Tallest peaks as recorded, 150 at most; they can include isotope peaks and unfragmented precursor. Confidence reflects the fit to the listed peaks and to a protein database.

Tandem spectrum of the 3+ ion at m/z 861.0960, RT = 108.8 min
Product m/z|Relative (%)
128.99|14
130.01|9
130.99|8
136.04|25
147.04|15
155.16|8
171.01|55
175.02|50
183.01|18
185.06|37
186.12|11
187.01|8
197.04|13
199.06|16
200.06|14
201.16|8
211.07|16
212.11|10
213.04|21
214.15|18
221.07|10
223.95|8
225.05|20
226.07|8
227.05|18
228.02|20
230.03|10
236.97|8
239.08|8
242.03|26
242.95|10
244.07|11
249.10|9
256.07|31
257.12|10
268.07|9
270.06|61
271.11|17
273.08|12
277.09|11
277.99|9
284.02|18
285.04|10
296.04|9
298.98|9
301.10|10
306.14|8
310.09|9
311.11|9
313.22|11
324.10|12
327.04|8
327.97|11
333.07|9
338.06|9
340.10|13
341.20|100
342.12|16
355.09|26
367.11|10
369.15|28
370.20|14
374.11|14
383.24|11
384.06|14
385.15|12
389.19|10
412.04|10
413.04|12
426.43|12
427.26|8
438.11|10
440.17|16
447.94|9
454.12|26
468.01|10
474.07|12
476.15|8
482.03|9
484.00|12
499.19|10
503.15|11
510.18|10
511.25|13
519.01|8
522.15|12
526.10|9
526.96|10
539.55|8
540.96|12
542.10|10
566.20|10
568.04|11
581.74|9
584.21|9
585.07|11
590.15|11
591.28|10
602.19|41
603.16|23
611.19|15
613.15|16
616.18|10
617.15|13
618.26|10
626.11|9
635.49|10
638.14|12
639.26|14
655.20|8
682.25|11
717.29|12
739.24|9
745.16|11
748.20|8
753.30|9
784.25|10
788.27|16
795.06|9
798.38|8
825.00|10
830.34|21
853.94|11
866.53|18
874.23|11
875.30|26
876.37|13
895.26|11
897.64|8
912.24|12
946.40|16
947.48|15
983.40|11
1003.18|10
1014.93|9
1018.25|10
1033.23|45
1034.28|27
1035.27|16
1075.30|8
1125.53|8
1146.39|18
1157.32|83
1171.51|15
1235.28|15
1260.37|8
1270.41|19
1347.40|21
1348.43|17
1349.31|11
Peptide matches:
1. IGVVISSYMHFTNVSASADQALDR (prob. 70%)
2. IGVVIAAYM[Oxidation]HYSNISASADQALDR (prob. 20%)
Measured neutral mass: 2580.266 Da
Peaks accounted for for the first candidate: [(341.20, "a4"), (270.06, "b3"), (171.01, "b2"), (175.02, "y1"), (1033.23, "y10"), (602.19, "y5"), (185.06, "b4²⁺"), (369.15, "b4"), (1034.28, "y10 isotope"), (875.30, "y8"), (242.03, "a3"), (136.04, "imm. Y"), (788.27, "y7"), (946.40, "y9"), (876.37, "y8 isotope"), (474.07, "y4"), (717.29, "y6"), (853.94, "b16²⁺"), (584.21, "y5-H2O"), (476.15, "b9²⁺")]

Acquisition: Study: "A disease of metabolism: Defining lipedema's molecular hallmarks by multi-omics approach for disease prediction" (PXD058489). The biological material was derived from Homo sapiens. Experimental condition: run type: fraction series; material: subcutaneous adipose tissue; fraction: gel slice 1. Protease for the digest: trypsin. MS/MS acquired on Orbitrap Fusion Lumos. Fragments were measured at unit resolution, so match them within 0.5 m/z.